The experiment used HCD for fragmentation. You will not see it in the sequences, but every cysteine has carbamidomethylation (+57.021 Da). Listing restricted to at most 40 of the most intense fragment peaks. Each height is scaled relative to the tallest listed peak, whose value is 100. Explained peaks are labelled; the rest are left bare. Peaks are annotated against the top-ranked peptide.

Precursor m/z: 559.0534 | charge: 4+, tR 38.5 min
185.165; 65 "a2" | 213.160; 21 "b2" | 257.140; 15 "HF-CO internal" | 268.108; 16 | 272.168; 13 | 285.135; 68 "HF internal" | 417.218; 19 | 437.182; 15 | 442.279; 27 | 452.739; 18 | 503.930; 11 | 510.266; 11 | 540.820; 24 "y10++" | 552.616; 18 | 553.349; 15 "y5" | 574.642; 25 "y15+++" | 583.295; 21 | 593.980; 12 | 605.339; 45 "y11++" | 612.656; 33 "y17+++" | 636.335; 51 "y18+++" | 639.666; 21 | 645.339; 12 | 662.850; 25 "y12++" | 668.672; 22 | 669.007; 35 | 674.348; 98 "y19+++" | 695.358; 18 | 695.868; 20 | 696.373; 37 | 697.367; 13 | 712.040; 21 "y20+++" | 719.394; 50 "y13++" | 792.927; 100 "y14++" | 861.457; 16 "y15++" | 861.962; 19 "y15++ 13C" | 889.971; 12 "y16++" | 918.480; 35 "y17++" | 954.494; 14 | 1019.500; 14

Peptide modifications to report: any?
No, none to report.

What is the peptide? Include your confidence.
VLNAGGHFIDENGSRLPAIPR
Probability correct: 99%

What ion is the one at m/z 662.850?
The annotation at m/z 662.850 is y12++, which stands for the last 12 residues (DENGSRLPAIPR), charge 2+.

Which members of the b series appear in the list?
b2.

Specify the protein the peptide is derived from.
UDP-N-acetylhexosamine pyrophosphorylase (UAP1, Q16222), residues 433 to 453.